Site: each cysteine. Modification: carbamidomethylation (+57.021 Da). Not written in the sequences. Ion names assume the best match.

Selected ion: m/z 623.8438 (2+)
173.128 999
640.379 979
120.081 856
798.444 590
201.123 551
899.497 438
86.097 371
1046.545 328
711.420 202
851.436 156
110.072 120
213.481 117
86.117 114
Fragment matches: {"y6": 640.379, "y7": 711.420, "y8": 798.444, "y9": 899.497, "y10": 1046.545, "b2": 201.123, "a2": 173.128, "imm L/I": 86.097, "imm F": 120.081}
ID: SLFTSAPASLPR - probable
Modified residues: none; Calculated mass: 1245.6717 Da; Intensity explained: 91%; Bonds covered: 5 of 11; Measured neutral mass: 1245.673 Da

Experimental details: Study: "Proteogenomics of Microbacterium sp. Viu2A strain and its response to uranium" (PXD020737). Source species: Microbacterium sp. Conditions of this sample: strain: Viu2A. For digestion, trypsin was used. Data were collected on Q Exactive HF.